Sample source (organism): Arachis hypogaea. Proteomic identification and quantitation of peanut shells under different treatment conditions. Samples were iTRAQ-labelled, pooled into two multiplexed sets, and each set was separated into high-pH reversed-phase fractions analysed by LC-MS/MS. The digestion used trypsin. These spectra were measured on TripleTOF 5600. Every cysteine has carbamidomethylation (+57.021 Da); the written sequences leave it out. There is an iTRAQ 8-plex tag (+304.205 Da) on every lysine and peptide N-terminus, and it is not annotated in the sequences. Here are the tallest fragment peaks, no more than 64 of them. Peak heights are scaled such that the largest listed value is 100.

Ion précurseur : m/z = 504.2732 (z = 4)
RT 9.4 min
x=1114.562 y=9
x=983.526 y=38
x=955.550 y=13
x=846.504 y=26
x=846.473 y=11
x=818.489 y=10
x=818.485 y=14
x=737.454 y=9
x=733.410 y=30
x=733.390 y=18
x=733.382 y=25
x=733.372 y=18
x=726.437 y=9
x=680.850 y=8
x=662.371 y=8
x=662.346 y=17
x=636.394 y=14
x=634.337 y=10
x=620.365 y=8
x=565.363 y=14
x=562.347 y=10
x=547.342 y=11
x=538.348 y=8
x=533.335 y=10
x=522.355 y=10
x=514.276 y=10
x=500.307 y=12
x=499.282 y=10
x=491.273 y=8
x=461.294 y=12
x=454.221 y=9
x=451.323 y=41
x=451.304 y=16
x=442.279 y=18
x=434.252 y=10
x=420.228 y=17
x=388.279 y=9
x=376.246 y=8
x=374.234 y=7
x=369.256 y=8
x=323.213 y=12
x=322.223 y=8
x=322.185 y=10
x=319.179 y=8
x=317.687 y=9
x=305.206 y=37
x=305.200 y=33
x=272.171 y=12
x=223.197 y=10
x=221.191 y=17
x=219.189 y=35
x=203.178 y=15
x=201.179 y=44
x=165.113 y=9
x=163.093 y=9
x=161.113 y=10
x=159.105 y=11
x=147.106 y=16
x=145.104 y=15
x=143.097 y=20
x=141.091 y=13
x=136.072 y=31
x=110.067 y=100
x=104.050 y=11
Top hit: HGYAIHMYTANK
ID confidence: 0.99
Modifications: only the fixed ones | Calculated monoisotopic mass: 2013.0716 Da | Intensity explained: 19% | Cleavages seen: 10 of 11 | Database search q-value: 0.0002 | Precursor neutral mass: 2013.064 Da | Order not shown by the fragments: G2-Y3
Fragment ions:
x=1114.562 y=9 <b7>
x=983.526 y=38 <b6>
x=955.550 y=13 <?>
x=846.504 y=26 <?>
x=846.473 y=11 <b5>
x=818.489 y=10 <?>
x=818.485 y=14 <?>
x=737.454 y=9 <y4>
x=733.410 y=30 <?>
x=733.390 y=18 <b4>
x=733.382 y=25 <?>
x=733.372 y=18 <?>
x=726.437 y=9 <?>
x=680.850 y=8 <b9-H2O++>
x=662.371 y=8 <?>
x=662.346 y=17 <b3>
x=636.394 y=14 <y3>
x=634.337 y=10 <?>
x=620.365 y=8 <?>
x=565.363 y=14 <y2>
x=562.347 y=10 <?>
x=547.342 y=11 <?>
x=538.348 y=8 <?>
x=533.335 y=10 <?>
x=522.355 y=10 <?>
x=514.276 y=10 <?>
x=500.307 y=12 <?>
x=499.282 y=10 <?>
x=491.273 y=8 <?>
x=461.294 y=12 <?>
x=454.221 y=9 <?>
x=451.323 y=41 <y1>
x=451.304 y=16 <?>
x=442.279 y=18 <b1>
x=434.252 y=10 <?>
x=420.228 y=17 <?>
x=388.279 y=9 <?>
x=376.246 y=8 <?>
x=374.234 y=7 <?>
x=369.256 y=8 <?>
x=323.213 y=12 <?>
x=322.223 y=8 <?>
x=322.185 y=10 <?>
x=319.179 y=8 <?>
x=317.687 y=9 <?>
x=305.206 y=37 <?>
x=305.200 y=33 <?>
x=272.171 y=12 <?>
x=223.197 y=10 <?>
x=221.191 y=17 <?>
x=219.189 y=35 <?>
x=203.178 y=15 <?>
x=201.179 y=44 <?>
x=165.113 y=9 <?>
x=163.093 y=9 <?>
x=161.113 y=10 <?>
x=159.105 y=11 <?>
x=147.106 y=16 <?>
x=145.104 y=15 <?>
x=143.097 y=20 <?>
x=141.091 y=13 <?>
x=136.072 y=31 <?>
x=110.067 y=100 <?>
x=104.050 y=11 <?>